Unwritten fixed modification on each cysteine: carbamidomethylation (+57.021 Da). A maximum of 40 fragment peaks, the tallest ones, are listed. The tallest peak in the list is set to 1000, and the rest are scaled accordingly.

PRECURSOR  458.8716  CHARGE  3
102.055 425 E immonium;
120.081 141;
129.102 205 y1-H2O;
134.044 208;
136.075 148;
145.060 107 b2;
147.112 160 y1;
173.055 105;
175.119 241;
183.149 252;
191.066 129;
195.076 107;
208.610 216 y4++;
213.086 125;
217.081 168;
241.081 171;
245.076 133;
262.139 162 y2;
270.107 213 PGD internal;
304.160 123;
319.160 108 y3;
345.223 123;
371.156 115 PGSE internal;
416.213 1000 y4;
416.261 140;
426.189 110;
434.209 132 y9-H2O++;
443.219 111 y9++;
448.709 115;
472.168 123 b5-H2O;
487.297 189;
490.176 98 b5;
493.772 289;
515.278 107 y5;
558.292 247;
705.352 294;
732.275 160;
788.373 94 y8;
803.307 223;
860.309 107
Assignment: SGDETPGSEVPGDK
Match confidence: 0.99
Next best: none
Modifications: none
Chemical formula: C55H87N15O26
Calculated monoisotopic mass: 1373.5947 Da
Precursor error: -1.2 ppm
Bonds covered: 8 of 13
Protein match: Heterogeneous nuclear ribonucleoprotein U-like protein 2 (HNRNPUL2, Q1KMD3)
Position in protein: 161-174
Observed mass: 1373.593 Da
Order not fixed by the main ion series: S1-G2, D3-T5, G7-E9

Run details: Species: Homo sapiens. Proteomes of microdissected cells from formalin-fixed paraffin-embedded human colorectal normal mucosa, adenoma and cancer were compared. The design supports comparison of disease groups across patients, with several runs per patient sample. Sample details: material: colorectal tissue, microdissected cells (FFPE); clinical group: adenoma. The peptides result from digestion with trypsin. Fragmentation was carried out by HCD.